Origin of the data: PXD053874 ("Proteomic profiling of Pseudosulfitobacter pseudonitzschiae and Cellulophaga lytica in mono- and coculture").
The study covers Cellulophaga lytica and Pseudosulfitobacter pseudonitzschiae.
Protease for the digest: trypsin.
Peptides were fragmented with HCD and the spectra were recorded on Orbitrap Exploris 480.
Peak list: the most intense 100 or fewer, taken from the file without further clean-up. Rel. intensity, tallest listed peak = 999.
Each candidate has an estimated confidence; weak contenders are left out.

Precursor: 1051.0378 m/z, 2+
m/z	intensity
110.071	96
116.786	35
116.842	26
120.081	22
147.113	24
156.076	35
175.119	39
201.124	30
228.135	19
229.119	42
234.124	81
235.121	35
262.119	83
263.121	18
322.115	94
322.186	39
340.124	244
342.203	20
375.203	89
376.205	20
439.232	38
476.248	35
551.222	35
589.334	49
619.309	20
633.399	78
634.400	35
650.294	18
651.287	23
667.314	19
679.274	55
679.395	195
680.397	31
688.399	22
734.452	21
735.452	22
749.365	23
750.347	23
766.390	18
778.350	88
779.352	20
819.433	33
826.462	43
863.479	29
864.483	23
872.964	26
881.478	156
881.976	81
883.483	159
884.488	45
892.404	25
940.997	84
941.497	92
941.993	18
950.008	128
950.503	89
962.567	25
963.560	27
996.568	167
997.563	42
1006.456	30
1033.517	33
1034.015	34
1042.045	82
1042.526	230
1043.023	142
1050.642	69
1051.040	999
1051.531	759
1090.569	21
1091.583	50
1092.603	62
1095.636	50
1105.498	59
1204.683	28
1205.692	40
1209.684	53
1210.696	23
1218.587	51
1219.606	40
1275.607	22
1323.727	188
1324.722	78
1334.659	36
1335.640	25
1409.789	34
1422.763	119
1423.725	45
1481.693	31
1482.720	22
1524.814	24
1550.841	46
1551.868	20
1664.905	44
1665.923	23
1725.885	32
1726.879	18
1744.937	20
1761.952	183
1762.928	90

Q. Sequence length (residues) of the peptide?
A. 18 residues long.

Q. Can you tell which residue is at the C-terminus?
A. The residue is arginine (R).

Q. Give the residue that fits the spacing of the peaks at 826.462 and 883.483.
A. The separation is 57.021, consistent with glycine (G) at residue mass 57.021.

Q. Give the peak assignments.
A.
175.119	y1
322.186	y2
679.395	y5
826.462	y6
883.483	y7
996.568	y8
1095.636	y9
1209.684	y10
1323.727	y11
1550.841	y13
1664.905	y14
1761.952	y15
881.478	y15^2+
950.008	y16^2+
340.124	b3
551.222	b5
679.274	b6
778.350	b7
892.404	b8
1105.498	b10
1218.587	b11
1275.607	b12
1744.937	y15-NH3
872.964	y15-NH3^2+
322.115	b3-H2O
651.287	a6
1042.045	p-H2O^2+
1042.526	p-NH3^2+
1051.040	p^2+
228.135	int QV
235.121	int HP
439.232	int PNQV
667.314	int PNQVNN
110.071	imm. H
120.081	imm. F
680.397	y5 isotope
779.352	b7 isotope
881.976	y15^2+ isotope
884.488	y7 isotope
950.503	y16^2+ isotope
997.563	y8 isotope
1043.023	p-NH3^2+ isotope
1210.696	y10 isotope
1324.722	y11 isotope
1665.923	y14 isotope

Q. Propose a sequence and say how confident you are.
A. {"SDHPNQVNNVLGFPFIFR": "very strong, 99%"}
Likely co-fragmented peptide: DLINYFDEGDVMVLNNTK (2+, m/z 1050.50): y1 147.113, b2 229.119, b3 342.203, y4 476.248, y5 589.334, b5 619.309, y6 688.399, y11 1219.606, y13 1481.693